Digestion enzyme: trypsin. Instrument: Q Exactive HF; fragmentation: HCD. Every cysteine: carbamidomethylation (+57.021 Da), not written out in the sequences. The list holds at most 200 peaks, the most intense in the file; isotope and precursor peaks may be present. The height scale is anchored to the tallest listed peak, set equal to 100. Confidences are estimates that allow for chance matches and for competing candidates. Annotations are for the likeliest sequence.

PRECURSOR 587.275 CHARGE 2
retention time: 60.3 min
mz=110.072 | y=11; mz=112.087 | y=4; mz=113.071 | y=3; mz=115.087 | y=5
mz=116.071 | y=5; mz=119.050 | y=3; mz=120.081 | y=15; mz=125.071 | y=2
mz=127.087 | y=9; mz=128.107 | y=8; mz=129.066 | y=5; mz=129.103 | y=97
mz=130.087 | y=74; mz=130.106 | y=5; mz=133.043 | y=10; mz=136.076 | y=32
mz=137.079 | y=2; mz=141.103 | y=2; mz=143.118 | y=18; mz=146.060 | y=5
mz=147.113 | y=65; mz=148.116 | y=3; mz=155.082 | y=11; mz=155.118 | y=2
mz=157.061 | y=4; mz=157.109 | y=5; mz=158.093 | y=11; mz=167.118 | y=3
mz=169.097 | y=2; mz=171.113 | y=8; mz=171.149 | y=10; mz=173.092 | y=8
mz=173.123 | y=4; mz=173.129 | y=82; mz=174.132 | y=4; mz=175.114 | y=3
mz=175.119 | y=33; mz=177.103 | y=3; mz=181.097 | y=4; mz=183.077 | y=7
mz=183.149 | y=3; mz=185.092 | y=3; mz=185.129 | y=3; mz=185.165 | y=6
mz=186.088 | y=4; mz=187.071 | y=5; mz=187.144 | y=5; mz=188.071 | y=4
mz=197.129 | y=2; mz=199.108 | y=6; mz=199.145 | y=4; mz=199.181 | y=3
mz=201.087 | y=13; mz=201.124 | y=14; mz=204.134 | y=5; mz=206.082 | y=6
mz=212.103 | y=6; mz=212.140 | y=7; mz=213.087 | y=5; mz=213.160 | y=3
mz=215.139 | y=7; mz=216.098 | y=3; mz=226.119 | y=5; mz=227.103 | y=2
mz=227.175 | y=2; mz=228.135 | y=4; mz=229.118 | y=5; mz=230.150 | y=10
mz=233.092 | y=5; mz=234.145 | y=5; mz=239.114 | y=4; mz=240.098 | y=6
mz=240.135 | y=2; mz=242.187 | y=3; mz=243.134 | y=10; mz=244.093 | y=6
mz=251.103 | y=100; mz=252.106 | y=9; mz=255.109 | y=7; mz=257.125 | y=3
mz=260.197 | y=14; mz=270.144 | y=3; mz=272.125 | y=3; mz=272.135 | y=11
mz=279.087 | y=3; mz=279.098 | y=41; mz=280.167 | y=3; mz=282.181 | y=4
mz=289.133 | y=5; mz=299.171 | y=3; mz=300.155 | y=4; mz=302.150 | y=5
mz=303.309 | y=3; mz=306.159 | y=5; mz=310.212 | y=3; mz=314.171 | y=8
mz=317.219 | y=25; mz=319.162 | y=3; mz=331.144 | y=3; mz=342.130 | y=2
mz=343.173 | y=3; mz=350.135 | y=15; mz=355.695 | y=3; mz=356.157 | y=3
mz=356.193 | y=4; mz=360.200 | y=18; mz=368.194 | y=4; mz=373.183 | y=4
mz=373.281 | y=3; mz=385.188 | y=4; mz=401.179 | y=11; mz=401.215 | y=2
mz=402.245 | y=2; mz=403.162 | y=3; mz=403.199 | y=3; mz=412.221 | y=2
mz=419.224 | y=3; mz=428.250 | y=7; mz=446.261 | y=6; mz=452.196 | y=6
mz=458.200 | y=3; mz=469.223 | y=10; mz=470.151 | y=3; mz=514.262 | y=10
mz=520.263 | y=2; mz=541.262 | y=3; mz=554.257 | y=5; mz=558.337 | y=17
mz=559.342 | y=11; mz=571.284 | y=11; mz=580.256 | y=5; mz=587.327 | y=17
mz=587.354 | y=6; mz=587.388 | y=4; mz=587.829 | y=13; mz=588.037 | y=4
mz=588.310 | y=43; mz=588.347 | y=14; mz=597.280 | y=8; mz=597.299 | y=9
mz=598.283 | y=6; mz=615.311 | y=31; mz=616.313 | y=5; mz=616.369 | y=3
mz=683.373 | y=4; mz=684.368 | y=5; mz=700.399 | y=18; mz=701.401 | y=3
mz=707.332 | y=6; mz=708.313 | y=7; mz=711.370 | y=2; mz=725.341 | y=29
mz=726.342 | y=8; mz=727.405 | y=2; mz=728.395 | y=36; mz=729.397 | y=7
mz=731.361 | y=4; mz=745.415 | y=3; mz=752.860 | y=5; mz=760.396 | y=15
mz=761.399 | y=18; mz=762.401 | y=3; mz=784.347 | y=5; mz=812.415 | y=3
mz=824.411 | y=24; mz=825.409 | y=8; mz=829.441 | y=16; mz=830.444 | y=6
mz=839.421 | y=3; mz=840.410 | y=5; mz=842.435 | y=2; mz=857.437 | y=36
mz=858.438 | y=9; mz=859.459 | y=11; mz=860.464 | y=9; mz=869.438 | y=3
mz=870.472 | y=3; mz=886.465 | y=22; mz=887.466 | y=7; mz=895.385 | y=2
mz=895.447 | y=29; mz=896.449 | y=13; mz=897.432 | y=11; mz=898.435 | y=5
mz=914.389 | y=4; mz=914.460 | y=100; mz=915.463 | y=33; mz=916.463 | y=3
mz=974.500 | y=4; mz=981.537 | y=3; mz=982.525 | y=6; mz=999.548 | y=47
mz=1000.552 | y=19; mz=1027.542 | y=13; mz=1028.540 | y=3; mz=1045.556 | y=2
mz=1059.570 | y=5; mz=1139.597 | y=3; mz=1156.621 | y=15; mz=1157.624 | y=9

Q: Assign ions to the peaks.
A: 251.103 (a2+) | 279.098 (b2+) | 175.119 (y1+) | 136.076 (immonium Y) | 895.447 (y7+) | 725.341 (y5+) | 824.411 (y6+) | 350.135 (b3+) | 896.449 (y7+ iso1) | 158.093 (y1-NH3+) | 469.223 (y3+) | 252.106 (a2+ iso1) | 726.342 (y5+ iso1) | 597.280 (y4+) | 825.409 (y6+ iso1) | 708.313 (y5-NH3+) | 452.196 (y3-NH3+) | 598.283 (y4+ iso1) | 580.256 (y4-NH3+) | 157.109 (y1-H2O+) | 289.133 (y2-NH3+) | 306.159 (y2+) | 112.087 (immonium R-NH3) | 356.193 (int(VQQ)) | 299.171 (int(AVQ)) | 137.079 (immonium Y iso1)

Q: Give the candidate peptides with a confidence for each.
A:
  DYAVQQYMR [99%]

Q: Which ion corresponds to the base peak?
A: mz=251.103; ion=a2+; description=the first 2 residues (DY), charge 1+, minus CO

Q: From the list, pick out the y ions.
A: y1, y2, y3, y4, y5, y6 and y7.